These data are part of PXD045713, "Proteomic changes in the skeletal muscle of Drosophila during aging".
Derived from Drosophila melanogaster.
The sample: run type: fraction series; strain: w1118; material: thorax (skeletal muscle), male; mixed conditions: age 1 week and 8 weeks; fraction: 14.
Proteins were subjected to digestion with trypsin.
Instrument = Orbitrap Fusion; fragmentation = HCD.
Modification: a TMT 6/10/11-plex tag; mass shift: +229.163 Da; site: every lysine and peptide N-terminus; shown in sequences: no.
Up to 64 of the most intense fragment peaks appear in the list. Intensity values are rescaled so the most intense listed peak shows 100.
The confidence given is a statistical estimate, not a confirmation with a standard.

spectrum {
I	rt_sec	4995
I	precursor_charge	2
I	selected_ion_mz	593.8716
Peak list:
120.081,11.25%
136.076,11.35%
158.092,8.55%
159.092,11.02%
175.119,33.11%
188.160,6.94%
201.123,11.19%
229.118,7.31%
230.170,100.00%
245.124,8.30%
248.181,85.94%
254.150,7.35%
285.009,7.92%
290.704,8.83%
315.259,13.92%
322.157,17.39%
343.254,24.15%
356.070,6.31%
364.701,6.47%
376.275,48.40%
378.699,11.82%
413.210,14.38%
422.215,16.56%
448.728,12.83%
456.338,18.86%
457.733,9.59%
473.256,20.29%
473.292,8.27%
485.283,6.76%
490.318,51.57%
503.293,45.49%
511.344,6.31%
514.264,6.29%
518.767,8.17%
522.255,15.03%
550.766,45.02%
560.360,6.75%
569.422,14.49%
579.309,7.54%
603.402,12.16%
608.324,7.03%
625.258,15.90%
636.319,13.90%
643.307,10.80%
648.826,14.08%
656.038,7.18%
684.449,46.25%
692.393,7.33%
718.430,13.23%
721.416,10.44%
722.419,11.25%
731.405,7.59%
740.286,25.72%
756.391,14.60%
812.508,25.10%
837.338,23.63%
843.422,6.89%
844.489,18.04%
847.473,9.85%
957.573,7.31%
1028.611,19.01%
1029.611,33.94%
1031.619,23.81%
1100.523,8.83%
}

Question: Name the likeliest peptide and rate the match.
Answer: LLLDQLSR 99%

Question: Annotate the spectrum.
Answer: {"158.092": "y1-NH3", "175.119": "y1", "230.170": "intact tag", "245.124": "y2-NH3", "315.259": "a1", "343.254": "b1", "456.338": "b2", "485.283": "y4-H2O", "503.293": "y4", "569.422": "b3", "684.449": "b4", "731.405": "y6", "812.508": "b5", "844.489": "y7"}